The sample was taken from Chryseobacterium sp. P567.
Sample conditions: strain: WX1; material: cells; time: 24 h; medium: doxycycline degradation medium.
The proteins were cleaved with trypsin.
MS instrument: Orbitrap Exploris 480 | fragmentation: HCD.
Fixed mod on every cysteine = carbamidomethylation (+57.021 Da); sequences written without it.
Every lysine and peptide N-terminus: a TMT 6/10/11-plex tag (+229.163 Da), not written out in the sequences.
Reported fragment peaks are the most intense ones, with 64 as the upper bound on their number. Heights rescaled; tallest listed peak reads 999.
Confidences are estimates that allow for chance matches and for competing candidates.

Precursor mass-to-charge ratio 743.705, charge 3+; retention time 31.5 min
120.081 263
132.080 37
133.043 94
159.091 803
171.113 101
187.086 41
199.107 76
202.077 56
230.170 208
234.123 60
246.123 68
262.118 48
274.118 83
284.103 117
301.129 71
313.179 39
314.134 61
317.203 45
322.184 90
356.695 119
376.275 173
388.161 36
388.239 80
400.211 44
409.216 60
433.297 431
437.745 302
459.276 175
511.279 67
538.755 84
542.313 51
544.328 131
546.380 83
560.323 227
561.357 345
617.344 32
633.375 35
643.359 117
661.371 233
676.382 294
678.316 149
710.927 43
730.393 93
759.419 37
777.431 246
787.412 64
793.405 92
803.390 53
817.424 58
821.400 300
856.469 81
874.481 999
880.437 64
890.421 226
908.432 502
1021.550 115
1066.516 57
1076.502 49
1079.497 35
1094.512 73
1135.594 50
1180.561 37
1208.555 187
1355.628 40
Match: SAATTCSWNFPTDQGK
Estimated confidence: near certain
Lower-ranked matches: nothing close
PTMs: only the fixed ones
Chemical formula: C91[13C]8H151N23[15N]2O31S
Theoretical neutral mass: 2228.0938 Da
Intensity explained: 86%
Source protein: Elongation factor G (fusA, A0A1Z3W7D5)
Observed mass: 2228.093 Da
Termini: one end was not made by the enzyme
Residues whose order the peaks leave open: none
Annotated peaks: 874.481 [y6], 159.091 [immonium W], 908.432 [b7], 433.297 [y2], 561.357 [y3], 437.745 [y6++], 821.400 [b6], 676.382 [y4], 120.081 [immonium F], 777.431 [y5], 661.371 [b5], 560.323 [b4], 890.421 [b7-H2O], 230.170 [cleaved tag], 1208.555 [b9], 459.276 [b3], 376.275 [y1], 544.328 [y3-NH3], 643.359 [b5-H2O], 1021.550 [y7], 171.113 [PT-CO internal], 133.043 [immonium C(cam)], 793.405 [a6], 274.118 [SW internal], 856.469 [y6-H2O], 388.239 [b2], 199.107 [PT internal], 1094.512 [b8], 301.129 [WN internal], 246.123 [SW-CO internal], 511.279 [y7++], 880.437 [a7], 314.134 [PTD internal], 234.123 [NF-CO internal], 1066.516 [a8], 803.390 [b6-H2O], 542.313 [b4-H2O], 1135.594 [y8], 1076.502 [b8-H2O], 262.118 [NF internal], 317.203 [b1], 1355.628 [b10], 1180.561 [a9], 759.419 [y5-H2O], 388.161 [SWN internal], 633.375 [a5]